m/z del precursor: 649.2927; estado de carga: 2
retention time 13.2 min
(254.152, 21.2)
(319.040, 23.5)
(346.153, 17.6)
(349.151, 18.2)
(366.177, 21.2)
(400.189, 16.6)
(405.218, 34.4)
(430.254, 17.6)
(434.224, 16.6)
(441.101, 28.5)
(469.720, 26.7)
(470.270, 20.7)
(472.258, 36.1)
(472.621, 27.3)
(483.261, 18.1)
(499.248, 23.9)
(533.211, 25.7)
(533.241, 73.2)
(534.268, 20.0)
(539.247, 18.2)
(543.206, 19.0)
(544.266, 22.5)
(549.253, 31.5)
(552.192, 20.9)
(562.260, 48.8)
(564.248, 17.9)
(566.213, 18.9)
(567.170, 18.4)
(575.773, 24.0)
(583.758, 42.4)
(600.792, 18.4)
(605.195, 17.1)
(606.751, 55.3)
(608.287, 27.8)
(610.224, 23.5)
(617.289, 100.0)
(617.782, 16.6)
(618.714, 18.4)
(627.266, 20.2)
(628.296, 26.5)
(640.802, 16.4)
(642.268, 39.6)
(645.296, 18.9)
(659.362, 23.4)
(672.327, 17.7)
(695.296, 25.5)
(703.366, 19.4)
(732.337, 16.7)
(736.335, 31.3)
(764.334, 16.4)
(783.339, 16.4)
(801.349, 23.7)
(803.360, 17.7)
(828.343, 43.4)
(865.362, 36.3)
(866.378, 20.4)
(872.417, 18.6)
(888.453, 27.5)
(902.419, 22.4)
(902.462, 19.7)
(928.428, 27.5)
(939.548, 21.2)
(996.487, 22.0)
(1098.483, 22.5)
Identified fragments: no ion series assigned
Peptide matches: no peptide assigned

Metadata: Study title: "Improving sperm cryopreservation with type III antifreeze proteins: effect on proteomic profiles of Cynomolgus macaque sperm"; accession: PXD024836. Sample details: organism: Macaca fascicularis; material: sperm. The sample was digested using trypsin. Tandem mass spectra were obtained on timsTOF Pro.